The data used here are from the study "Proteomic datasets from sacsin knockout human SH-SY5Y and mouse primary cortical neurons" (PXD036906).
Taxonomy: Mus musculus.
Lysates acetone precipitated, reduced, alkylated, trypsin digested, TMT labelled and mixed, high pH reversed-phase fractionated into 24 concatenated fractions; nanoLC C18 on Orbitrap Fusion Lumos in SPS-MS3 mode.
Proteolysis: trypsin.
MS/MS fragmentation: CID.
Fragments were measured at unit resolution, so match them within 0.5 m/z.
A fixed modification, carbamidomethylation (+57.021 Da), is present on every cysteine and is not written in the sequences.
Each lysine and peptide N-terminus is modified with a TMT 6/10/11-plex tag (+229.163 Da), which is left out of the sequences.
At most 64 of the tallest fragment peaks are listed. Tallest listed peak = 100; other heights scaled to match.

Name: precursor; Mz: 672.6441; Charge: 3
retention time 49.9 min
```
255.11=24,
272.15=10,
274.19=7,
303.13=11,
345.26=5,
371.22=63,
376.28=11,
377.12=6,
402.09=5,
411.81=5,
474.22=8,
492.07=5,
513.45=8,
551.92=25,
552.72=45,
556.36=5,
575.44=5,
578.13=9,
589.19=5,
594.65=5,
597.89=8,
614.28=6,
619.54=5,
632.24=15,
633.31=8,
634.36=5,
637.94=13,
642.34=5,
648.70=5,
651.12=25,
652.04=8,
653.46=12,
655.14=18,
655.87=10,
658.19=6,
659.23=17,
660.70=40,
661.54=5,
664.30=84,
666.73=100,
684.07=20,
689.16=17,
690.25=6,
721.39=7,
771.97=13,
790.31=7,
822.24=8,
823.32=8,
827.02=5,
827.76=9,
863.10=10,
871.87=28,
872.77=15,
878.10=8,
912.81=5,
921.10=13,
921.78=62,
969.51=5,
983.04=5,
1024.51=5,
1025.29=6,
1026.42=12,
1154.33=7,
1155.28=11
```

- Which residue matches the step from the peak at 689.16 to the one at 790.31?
  gap=101.15; residue=threonine (T); residue mass=101.05

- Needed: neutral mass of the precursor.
  2014.910 Da, the result of (m/z minus 1.00728) times 3.

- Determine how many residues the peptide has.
  16 residues long.

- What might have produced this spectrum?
  * DSQVYCEDTGGTEAVR	99%

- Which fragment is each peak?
  274.19 [y2]; 474.22 [y4]; 597.89 [y11++]; 632.24 [y6]; 633.31 [y6 13C]; 655.14 [b9-H2O++]; 659.23 [b4]; 664.30 [b9++]; 666.73 [prec-H2O+++]; 689.16 [y7]; 690.25 [y7 13C]; 721.39 [b11++]; 771.97 [b12++]; 790.31 [y8]; 822.24 [b5]; 871.87 [b14++]; 921.78 [b15++]